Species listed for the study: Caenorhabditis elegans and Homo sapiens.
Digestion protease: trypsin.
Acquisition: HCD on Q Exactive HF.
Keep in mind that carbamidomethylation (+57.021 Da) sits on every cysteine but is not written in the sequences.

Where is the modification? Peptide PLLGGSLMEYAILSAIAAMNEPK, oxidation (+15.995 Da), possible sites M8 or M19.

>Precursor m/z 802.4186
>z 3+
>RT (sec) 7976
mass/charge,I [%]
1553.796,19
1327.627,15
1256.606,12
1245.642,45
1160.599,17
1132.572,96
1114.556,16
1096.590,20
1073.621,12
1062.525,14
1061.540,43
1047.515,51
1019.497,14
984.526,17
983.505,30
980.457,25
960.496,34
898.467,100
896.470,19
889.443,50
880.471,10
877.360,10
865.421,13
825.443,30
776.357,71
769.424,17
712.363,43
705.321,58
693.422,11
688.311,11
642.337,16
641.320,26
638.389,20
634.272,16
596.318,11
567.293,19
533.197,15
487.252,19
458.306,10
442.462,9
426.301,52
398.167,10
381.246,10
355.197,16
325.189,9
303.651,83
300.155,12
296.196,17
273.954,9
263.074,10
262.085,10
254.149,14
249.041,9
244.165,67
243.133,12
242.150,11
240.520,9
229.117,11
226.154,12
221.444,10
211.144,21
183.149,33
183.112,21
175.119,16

Putting the modification on M19 matches y7 at 776.357, b9 at 898.467 and b11 at 1132.572; putting it on M8 does not. Site assignment: M19 (PLLGGSLMEYAILSAIAAM(+15.99)NEPK).

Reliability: very high, 99%
What each peak is:
b9 898.467
b11 1132.572
y7 776.357
y2 244.165
y6 705.321
y10 1047.515
y8 889.443
b12 1245.642
b10 1061.540
y7-CH4SO 712.363
y9 960.496
a2 183.149
y8-CH4SO 825.443
b2 211.144
b7 638.389
y4 487.252
b8 769.424
y11 1160.599
y3-H2O 355.197
b11-H2O 1114.556
y2-H2O 226.154
b9-H2O 880.471
b4 381.246
internal M(+15.99)N 262.085